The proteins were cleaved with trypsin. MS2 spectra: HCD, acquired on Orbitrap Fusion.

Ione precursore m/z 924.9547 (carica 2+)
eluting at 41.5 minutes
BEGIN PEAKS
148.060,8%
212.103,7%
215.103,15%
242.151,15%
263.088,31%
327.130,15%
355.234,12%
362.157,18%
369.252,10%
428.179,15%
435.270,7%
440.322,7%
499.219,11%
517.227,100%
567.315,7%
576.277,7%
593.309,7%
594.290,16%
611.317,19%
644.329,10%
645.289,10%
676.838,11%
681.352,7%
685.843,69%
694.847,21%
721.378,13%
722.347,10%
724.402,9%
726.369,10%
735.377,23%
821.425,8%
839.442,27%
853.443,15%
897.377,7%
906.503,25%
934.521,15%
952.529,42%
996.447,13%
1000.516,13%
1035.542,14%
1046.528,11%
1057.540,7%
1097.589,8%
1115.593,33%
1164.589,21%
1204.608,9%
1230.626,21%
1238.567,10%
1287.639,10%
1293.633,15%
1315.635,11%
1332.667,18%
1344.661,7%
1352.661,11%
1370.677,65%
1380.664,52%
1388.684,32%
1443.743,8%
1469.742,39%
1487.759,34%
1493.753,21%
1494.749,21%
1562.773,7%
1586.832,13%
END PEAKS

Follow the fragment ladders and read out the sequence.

The precursor has m/z 924.9547 and charge 2+, which gives a neutral mass of 1847.895 Da.

The y ladder begins at 19.018 (water plus a proton) and is read from the C-terminus:
y1 148.060: +129.042 = E
y2 263.088: +115.028 = D
y3 362.157: +99.069 = V
y? 897.377: +535.220 = a gap of unknown composition
Intact peptide (MH+) less the final y ion: 951.53 = a gap of unknown composition

The b-ion series, read from the N-terminus, with a start of 1.007 (one proton):
b? 726.369: +725.362 = a gap of unknown composition
b? 839.442: +113.073 = L/I
b? 952.529: +113.087 = L/I
b? 1115.593: +163.064 = Y
b? 1230.626: +115.033 = D
b? 1287.639: +57.013 = G
b? 1388.684: +101.045 = T
b? 1487.759: +99.075 = V
b? 1586.832: +99.073 = V
The last b ion falls 244.06 short of MH+ minus water, which corresponds to possibly D + E (order not shown)

That gives [gap 725.362]LLYDGTVVDE; these steps do not settle the rest. Read L as L or I.

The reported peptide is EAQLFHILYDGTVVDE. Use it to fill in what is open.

Gap 725.362 -> EAQLFH (725.350)
Total: 1847.894 Da calculated, 1847.895 Da from the precursor.

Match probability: 0.99
Fragment annotation: [(148.060, "y1"), (215.103, "int. VD"), (242.151, "int. QL"), (263.088, "y2"), (362.157, "y3"), (644.329, "b11²⁺"), (685.843, "b12-H2O²⁺"), (694.847, "b12²⁺"), (726.369, "b6"), (735.377, "b13-H2O²⁺"), (821.425, "b7-H2O"), (839.442, "b7"), (897.377, "y8"), (934.521, "b8-H2O"), (952.529, "b8"), (1097.589, "b9-H2O"), (1115.593, "b9"), (1230.626, "b10"), (1287.639, "b11"), (1370.677, "b12-H2O"), (1388.684, "b12"), (1469.742, "b13-H2O"), (1487.759, "b13"), (1586.832, "b14")]